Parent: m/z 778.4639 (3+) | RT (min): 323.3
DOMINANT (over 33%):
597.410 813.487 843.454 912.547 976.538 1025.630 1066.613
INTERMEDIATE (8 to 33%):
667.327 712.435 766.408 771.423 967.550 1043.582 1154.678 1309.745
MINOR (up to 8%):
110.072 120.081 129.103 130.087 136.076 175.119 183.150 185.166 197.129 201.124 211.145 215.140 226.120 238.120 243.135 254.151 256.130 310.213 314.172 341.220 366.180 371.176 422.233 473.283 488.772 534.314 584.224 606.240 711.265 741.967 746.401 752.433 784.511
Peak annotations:
y1 +R: 175.119
y5: 597.410
y6 +D: 712.435
y7 +T: 813.487
y8 +V: 912.547
y9 +L: 1025.630
y10 +E: 1154.678
b2 +LE: 243.135
b3 +A: 314.172
b7: 771.423
b9 +PV: 967.550
b10 +V: 1066.613
b14-NH3^2: 752.433
a2: 215.140
int(PV): 197.129
int(VT): 201.124
int(PVI): 310.213
Interpretation: LEALDKTPVVLELVTDPVILR
Match probability: 0.99
Formula: C107H185N25O32
Precursor error: +3.5 ppm
Intensity explained: 62%
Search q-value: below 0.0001
Protein's organism: Toxoplasma gondii
Residues whose order the peaks leave open: L1-E2, L4-T7, P8-V9, P17-L20

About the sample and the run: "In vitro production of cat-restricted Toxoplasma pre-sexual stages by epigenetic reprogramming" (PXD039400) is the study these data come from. Species in the dataset: Homo sapiens and Toxoplasma gondii RH. Experimental condition: strain: RH AP2XII-1 mAID / AP2XI-2 mAID; material: infected human foreskin fibroblast cells; genotype: AP2XII-1 and AP2XI-2 conditional double knockdown (auxin-inducible degron); treatment: indole-3-acetic acid (AP2 depletion); time: 48 h; medium: DMEM with 10% fetal bovine serum. The digesting enzyme was trypsin. Instrument = Q Exactive HF.